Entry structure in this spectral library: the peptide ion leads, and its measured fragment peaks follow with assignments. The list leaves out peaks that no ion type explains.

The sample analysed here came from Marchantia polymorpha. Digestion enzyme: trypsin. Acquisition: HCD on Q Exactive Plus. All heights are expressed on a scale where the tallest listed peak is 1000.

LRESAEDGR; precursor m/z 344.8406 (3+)
232.140, 1000 y(2) / 347.167, 665 y(3) / 486.267, 490 b(4) / 102.055, 444 E immonium / 557.303, 368 b(5) /
476.209, 355 y(4) / 458.198, 336 y(4)-18 / 175.119, 326 y(1) / 529.308, 314 a(5) / 253.166, 216 b(2)-17 /
468.256, 207 b(4)-18 / 158.092, 193 y(1)-17 / 458.270, 152 a(4) / 399.237, 99 b(3) / 229.604, 98 y(4)-18^2+ /
215.113, 90 y(2)-17 / 270.192, 84 b(2) / 112.088, 74 R-17 immonium / 234.631, 65 b(4)-18^2+ / 539.294, 59 b(5)-18 /
243.636, 58 b(4)^2+ / 371.237, 53 a(3) / 460.210, 50 y(8)^2+ / 157.108, 44 y(1)-18 / 330.139, 43 y(3)-17 /
329.155, 42 y(3)-18 / 159.076, 41 internal SA / 286.150, 39 internal RE / 131.081, 38 internal SA-28 / 547.245, 36 y(5)
Assignment confidence: confident

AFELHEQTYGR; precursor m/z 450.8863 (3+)
120.081, 1000 F immonium / 445.709, 379 y(7)^2+ / 191.117, 370 a(2) / 753.351, 249 y(6) / 110.071, 191 H immonium /
175.119, 156 y(1) / 557.766, 148 y(9)-18^2+ / 566.772, 116 y(9)^2+ / 624.311, 115 y(5) / 502.250, 113 y(8)^2+ /
890.410, 84 y(7) / 640.307, 80 y(10)^2+ / 496.252, 71 y(4) / 102.055, 68 E immonium / 136.076, 64 Y immonium /
101.071, 62 Q immonium / 219.112, 60 b(2) / 380.192, 59 internal ELH / 251.150, 59 internal LH / 277.117, 57 internal FE /
362.182, 50 internal ELH-18 / 249.123, 44 internal FE-28 / 232.140, 42 y(2) / 267.107, 36 internal HE / 158.092, 30 y(1)-17
Assignment confidence: confident

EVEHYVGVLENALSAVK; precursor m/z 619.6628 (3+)
913.441, 1000 b(8) / 702.413, 988 y(7) / 814.372, 888 b(7) / 136.075, 771 Y immonium / 831.456, 771 y(8) /
147.113, 767 y(1) / 102.055, 671 a(1) / 129.102, 660 y(1)-18 / 404.249, 450 y(4) / 796.357, 407 b(7)-18 /
201.123, 393 a(2) / 517.332, 387 y(5) / 658.284, 328 b(5) / 588.370, 319 y(6) / 944.532, 314 y(9) /
229.118, 284 b(2) / 1026.518, 282 b(9) / 130.086, 279 y(1)-17 / 757.353, 272 b(6) / 243.134, 251 internal LE /
246.183, 222 y(2) / 215.138, 222 internal LE-28 / 110.072, 175 H immonium / 895.423, 167 b(8)-18 / 739.335, 164 b(6)-18 /
927.503, 162 y(9)-17 / 630.284, 159 a(5) / 885.441, 148 a(8) / 342.202, 140 internal VLE / 495.217, 138 b(4) /
813.439, 137 y(8)-18 / 317.218, 127 y(3)
Assignment confidence: confident

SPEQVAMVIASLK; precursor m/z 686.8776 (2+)
832.493, 1000 y(8) / 931.560, 567 y(9) / 157.097, 493 a(2) / 185.091, 457 b(2) / 442.192, 427 b(4) /
129.102, 387 y(1)-18 / 173.128, 343 internal SL-28 / 147.112, 334 y(1) / 761.461, 314 y(7) / 1059.629, 302 y(10) /
314.134, 295 b(3) / 227.102, 276 internal PE / 102.055, 268 E immonium / 355.160, 246 internal PEQ / 531.346, 243 y(5) /
1188.649, 241 y(11) / 201.122, 234 internal SL / 643.366, 225 y(12)^2+ / 541.261, 221 b(5) / 418.264, 216 y(4) /
347.227, 169 y(3) / 630.417, 162 y(6) / 513.263, 146 a(5) / 842.406, 143 b(8) / 130.086, 141 y(1)-17 /
240.097, 140 internal EQ-18 / 199.107, 136 internal PE-28 / 101.071, 133 Q immonium / 296.125, 132 b(3)-18 / 258.107, 97 internal EQ /
612.296, 94 b(6) / 524.232, 84 b(5)-17 / 213.159, 81 internal VI / 260.196, 80 y(2)
Assignment confidence: confident

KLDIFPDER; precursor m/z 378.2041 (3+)
120.081, 1000 F immonium / 304.160, 396 y(2) / 516.239, 253 y(4) / 175.118, 145 y(1) / 470.296, 142 b(4) /
258.623, 117 y(4)^2+ / 442.301, 104 a(4) / 419.185, 95 y(3) / 357.211, 53 b(3) / 499.213, 31 y(4)-17 /
213.086, 29 internal PD / 339.202, 25 b(3)-18 / 214.191, 25 a(2) / 452.285, 23 b(4)-18 / 112.087, 22 R-17 immonium /
453.269, 21 b(4)-17 / 286.149, 20 y(2)-18 / 102.055, 15 E immonium
Assignment confidence: confident

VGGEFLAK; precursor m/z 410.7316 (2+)
721.386, 1000 y(7) / 129.102, 350 a(2) / 120.081, 237 F immonium / 664.363, 181 y(6) / 157.097, 167 b(2) /
147.112, 155 y(1) / 218.149, 152 y(2) / 391.158, 109 internal GGEF / 331.234, 99 y(3) / 130.086, 87 y(1)-17 /
478.301, 84 y(4) / 102.055, 84 E immonium / 244.092, 80 internal GGE / 334.140, 69 internal GEF / 157.133, 53 internal LA-28 /
187.071, 48 internal GE / 200.139, 39 y(2)-18 / 185.128, 33 internal LA / 115.050, 32 internal GG / 159.076, 26 internal GE-28 /
261.157, 23 internal FL
Assignment confidence: confident